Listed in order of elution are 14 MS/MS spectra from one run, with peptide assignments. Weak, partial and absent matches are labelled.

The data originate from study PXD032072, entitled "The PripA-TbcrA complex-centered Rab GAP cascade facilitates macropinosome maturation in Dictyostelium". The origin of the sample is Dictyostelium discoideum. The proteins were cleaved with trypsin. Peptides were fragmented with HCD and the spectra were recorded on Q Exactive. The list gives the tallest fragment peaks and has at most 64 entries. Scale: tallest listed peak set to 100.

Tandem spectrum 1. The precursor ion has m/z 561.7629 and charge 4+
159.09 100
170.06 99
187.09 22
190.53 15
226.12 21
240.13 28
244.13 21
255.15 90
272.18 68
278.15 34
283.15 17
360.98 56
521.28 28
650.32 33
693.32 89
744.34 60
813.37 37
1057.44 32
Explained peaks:
278.15	y2
521.28	y4
650.32	y5
813.37	y6
1057.44	y8
693.32	y11(2+)
272.18	a2
159.09	immonium W
Peptide call: WLESNQTAEKDEYEDKMK
Estimated probability: 90%

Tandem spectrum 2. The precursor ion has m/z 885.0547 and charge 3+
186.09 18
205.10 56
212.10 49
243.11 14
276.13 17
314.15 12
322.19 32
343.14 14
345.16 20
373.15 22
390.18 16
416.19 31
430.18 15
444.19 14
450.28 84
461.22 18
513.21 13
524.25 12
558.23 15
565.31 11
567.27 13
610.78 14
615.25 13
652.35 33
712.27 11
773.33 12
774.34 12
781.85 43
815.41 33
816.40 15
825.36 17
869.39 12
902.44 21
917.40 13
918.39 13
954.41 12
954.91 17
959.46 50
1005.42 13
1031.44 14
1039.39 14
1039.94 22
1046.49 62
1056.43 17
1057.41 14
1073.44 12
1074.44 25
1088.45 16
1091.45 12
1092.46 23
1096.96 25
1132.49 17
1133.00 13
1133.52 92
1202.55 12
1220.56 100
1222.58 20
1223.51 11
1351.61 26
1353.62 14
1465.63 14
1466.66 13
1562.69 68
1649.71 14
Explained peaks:
450.28	y3
565.31	y4
652.35	y5
815.41	y6
902.44	y7
959.46	y8
1046.49	y9
1133.52	y10
567.27	y10(2+)
1220.56	y11
610.78	y11(2+)
1351.61	y12
1465.63	y13
1562.69	y14
781.85	y14(2+)
1649.71	y15
825.36	y15(2+)
954.41	y18(2+)
1039.94	y20(2+)
1096.96	y21(2+)
1132.49	y22(2+)
205.10	b2
276.13	b3
390.18	b4
461.22	b5
917.40	b10
1091.45	b12
1202.55	y11-H2O
773.33	y14-NH3(2+)
1031.44	y20-NH3(2+)
1088.45	y21-NH3(2+)
373.15	b4-NH3
444.19	b5-NH3
558.23	b6-NH3
615.25	b7-NH3
1073.44	b12-H2O
1074.44	b12-NH3
186.09	internal-AN
212.10	internal-PN
243.11	internal-GAN
314.15	internal-GANA
343.14	internal-PNM
430.18	internal-SPNM
954.91	y18(2+) iso1
Peptide call: FGANANGNGNSSPNMSSSGSYSDFRK
Estimated probability: 99%

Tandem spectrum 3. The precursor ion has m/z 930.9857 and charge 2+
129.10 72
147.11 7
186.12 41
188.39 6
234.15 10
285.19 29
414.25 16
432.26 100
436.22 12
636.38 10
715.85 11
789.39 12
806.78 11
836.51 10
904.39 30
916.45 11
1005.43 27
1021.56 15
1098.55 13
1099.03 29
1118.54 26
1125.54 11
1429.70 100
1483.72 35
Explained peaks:
147.11	y1
234.15	y2
436.22	y4
904.39	y8
1005.43	y9
1429.70	y13
285.19	b3
432.26	b4
414.25	b4-H2O
129.10	a2
186.12	internal-GK
Peptide call: VGKFPTLLTHSEDMASK
Estimated probability: 90%

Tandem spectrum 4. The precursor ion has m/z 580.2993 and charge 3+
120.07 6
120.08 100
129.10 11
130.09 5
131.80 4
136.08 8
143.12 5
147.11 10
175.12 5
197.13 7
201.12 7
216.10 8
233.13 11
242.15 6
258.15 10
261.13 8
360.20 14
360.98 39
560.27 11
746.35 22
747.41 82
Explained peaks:
147.11	y1
747.41	y7
261.13	b2
360.20	b3
560.27	b5
746.35	b7
129.10	y1-H2O
130.09	y1-NH3
258.15	y2-NH3
197.13	b2-CH4SO
233.13	a2
216.10	internal-SQ
120.08	immonium F
Peptide call: M(ox)IVAEADFVGSSQLQK
Estimated probability: 90%

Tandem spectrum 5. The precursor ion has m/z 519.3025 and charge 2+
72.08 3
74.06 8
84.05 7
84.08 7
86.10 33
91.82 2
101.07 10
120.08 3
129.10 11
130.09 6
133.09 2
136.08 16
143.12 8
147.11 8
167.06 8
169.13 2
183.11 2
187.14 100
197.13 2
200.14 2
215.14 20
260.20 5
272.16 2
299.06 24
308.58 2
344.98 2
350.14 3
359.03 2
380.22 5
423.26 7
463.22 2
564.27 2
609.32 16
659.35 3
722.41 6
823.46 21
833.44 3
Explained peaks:
147.11	y1
260.20	y2
423.26	y3
609.32	y5
722.41	y6
823.46	y7
215.14	b2
129.10	y1-H2O
130.09	y1-NH3
197.13	b2-H2O
74.06	a1
187.14	a2
272.16	internal-TLG
350.14	internal-GEY
84.05	immonium E-H2O
84.08	immonium K-NH3
86.10	immonium L/I
136.08	immonium Y
Peptide call: TLTLGEYLK
Estimated probability: 99%

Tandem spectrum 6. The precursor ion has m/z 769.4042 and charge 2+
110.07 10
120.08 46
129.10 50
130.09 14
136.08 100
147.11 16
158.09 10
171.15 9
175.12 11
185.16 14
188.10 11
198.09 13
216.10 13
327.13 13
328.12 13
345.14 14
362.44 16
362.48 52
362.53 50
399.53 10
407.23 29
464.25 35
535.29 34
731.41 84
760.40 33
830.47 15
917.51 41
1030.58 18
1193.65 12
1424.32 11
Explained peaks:
147.11	y1
407.23	y3
464.25	y4
535.29	y5
731.41	y7
830.47	y8
917.51	y9
1030.58	y10
1193.65	y11
216.10	b2
345.14	b3
129.10	y1-H2O
130.09	y1-NH3
198.09	b2-H2O
327.13	b3-H2O
328.12	b3-NH3
188.10	a2
760.40	precursor-H2O(2+)
136.08	immonium Y
Peptide call: QSEYLSVPVAGPYK
Estimated probability: 99%

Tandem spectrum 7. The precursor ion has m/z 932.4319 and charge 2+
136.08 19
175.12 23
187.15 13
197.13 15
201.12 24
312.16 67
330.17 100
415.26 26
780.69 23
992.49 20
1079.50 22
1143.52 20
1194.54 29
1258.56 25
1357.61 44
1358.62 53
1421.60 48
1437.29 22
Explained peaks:
175.12	y1
1143.52	y10
1258.56	y11
1421.60	y12
330.17	b3
1357.61	b12
992.49	y9-CH4SO
197.13	b2-H2O
312.16	b3-H2O
187.15	a2
136.08	immonium Y
1358.62	b12 iso1
Peptide call: LTDIYDSDTYGLNAM(ox)R
Estimated probability: 90%

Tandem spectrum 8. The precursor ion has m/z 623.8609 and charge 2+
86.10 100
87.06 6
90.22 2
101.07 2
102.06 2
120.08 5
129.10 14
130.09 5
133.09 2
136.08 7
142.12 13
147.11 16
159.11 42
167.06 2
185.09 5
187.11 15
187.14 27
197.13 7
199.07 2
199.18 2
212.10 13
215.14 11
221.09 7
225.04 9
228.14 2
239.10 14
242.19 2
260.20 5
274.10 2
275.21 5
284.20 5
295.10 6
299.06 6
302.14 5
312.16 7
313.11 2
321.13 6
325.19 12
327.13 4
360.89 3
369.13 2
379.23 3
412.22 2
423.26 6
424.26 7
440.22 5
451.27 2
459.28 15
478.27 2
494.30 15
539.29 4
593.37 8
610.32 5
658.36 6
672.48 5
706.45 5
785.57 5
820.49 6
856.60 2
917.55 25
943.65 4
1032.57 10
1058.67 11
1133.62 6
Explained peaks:
147.11	y1
260.20	y2
423.26	y3
494.30	y4
593.37	y5
706.45	y6
820.49	y7
917.55	y8
459.28	y8(2+)
1032.57	y9
1133.62	y10
215.14	b2
129.10	y1-H2O
130.09	y1-NH3
242.19	y2-H2O
197.13	b2-H2O
312.16	b3-H2O
187.14	a2
212.10	internal-PN
228.14	internal-NL
284.20	internal-LVA
325.19	internal-PNL
327.13	internal-DPN
424.26	internal-PNLV
440.22	internal-DPNL
658.36	internal-PNLVAY
86.10	immonium L/I
87.06	immonium N
136.08	immonium Y
Peptide call: ITDPNLVAYIK
Estimated probability: 99%

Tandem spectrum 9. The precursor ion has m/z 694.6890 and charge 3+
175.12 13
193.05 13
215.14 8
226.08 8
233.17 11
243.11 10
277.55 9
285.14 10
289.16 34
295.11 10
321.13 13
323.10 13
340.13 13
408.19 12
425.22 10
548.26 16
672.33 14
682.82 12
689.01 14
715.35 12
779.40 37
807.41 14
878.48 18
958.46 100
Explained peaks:
175.12	y1
289.16	y2
958.46	y8
548.26	y9(2+)
243.11	b2
226.08	b2-NH3
340.13	b3-NH3
689.01	precursor-NH3(3+)
215.14	internal-LT
285.14	internal-FH
Peptide call: QNNIIASVFHPELTNDNR
Estimated probability: 90%

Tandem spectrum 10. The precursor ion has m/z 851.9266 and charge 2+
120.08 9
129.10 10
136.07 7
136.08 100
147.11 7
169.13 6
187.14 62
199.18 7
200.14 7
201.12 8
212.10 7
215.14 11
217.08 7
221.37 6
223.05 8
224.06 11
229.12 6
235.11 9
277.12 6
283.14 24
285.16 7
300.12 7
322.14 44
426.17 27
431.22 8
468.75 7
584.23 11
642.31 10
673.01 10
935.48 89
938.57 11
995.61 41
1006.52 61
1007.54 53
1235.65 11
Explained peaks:
147.11	y1
935.48	y8
1006.52	y9
322.14	b3
584.23	b5
129.10	y1-H2O
187.14	internal-LT-CO
201.12	internal-DI-CO
215.14	internal-LT
229.12	internal-DI
235.11	internal-AY
300.12	internal-PSD
426.17	internal-YFD
642.31	internal-PSDLTQ
120.08	immonium F
136.08	immonium Y
Peptide call: SAYFDIAPSDLTQFK
Estimated probability: 90%

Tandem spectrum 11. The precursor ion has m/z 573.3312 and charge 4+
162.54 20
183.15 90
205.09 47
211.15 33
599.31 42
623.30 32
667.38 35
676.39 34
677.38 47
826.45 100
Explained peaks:
676.39	y12(2+)
599.31	b7
826.45	b9
667.38	y12-H2O(2+)
183.15	internal-IP-CO
211.15	internal-IP
Peptide call: KEGGLGGINIPLLSDLTHQISK
Estimated probability: 60%
Could also be: other (40%)

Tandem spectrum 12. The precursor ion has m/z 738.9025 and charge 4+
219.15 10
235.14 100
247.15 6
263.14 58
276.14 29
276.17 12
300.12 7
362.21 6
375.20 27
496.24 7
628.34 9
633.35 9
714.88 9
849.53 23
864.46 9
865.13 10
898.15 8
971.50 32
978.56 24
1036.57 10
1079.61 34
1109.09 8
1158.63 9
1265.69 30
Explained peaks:
849.53	y7
978.56	y8
1079.61	y9
1265.69	y10
633.35	y10(2+)
714.88	y11(2+)
971.50	y16(2+)
1109.09	y18(2+)
1158.63	y19(2+)
864.46	y21(3+)
263.14	b2
362.21	b3
235.14	a2
219.15	internal-VF-CO
247.15	internal-VF
276.14	internal-FQ
276.17	internal-FK
300.12	internal-PSD
375.20	internal-VFQ
Peptide call: VYVFQVFKPSDLTYWTEGLKEFKK
Estimated probability: 90%

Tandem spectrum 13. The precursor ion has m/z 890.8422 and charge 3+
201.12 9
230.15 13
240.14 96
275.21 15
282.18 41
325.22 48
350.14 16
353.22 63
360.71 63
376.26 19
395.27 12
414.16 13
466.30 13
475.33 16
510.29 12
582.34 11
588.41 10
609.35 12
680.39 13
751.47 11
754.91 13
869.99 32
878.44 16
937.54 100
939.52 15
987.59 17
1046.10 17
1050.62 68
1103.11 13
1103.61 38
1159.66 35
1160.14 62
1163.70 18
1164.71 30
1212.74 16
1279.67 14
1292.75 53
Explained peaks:
275.21	y2
376.26	y3
475.33	y4
588.41	y5
751.47	y6
937.54	y8
1050.62	y9
1163.70	y10
1292.75	y11
939.52	y16(2+)
1103.11	y19(2+)
1159.66	y20(2+)
240.14	b3
353.22	b4
466.30	b5
680.39	b7
510.29	b10-NH3(2+)
325.22	a4
201.12	internal-VT
230.15	internal-TK
282.18	internal-PAI
350.14	internal-GEY
395.27	internal-PAIL
Peptide call: APAILDVIDKENVEIIGEYIVTKK
Estimated probability: 99%

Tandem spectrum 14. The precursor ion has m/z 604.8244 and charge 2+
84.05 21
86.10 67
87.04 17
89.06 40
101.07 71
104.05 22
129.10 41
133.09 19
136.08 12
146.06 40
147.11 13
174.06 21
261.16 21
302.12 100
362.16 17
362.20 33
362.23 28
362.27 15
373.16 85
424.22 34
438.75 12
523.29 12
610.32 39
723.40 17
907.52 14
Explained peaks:
147.11	y1
261.16	y2
424.22	y3
523.29	y4
610.32	y5
723.40	y6
907.52	y8
174.06	b1
302.12	b2
373.16	b3
129.10	y1-H2O
146.06	a1
84.05	immonium Q-NH3
86.10	immonium L/I
101.07	immonium Q
104.05	immonium M
136.08	immonium Y
Peptide call: (ac)-MQALLSVYNK
Estimated probability: 99%